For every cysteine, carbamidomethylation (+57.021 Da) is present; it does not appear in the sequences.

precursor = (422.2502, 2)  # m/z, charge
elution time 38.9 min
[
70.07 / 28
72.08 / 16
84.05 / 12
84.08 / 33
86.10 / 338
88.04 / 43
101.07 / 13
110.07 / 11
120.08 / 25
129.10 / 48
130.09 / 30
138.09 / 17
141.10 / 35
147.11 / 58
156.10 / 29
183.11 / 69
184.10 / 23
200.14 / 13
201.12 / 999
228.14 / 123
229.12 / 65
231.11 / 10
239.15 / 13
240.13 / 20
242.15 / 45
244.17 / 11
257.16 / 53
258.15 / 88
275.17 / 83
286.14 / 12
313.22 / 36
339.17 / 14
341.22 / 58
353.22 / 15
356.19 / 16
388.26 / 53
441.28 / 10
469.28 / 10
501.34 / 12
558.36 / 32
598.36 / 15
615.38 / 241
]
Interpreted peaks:
147.11	y1 +K
275.17	y2 +Q
388.26	y3 +L
501.34	y4 +L
558.36	y5 +G
615.38	y6 +G
229.12	b2 +DL
286.14	b3 +G
129.10	y1-H2O
130.09	y1-NH3
257.16	y2-H2O
598.36	y6-NH3
88.04	a1
201.12	a2
258.15	a3
228.14	int LGG
242.15	int LQ
341.22	int LGGL
84.05	Q-NH3 immonium
84.08	K-NH3 immonium
86.10	L/I immonium
101.07	Q immonium
Possible sequences:
#1 DLGGLLQK, 99%
Modifications: none | Formula: C37H66N10O12 | Monoisotopic mass: 842.4862 Da | Precursor mass error: -0.4 ppm | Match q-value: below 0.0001 | Species: Gibberella zeae | Precursor neutral mass: 842.486 Da | Stretches of unproven order: D1-L2

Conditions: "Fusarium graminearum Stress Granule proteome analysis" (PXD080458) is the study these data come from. Taxonomy: Fusarium graminearum. The sample: extract: stress granule-enriched fraction. Cleaved with trypsin. Analysis was carried out on Q Exactive.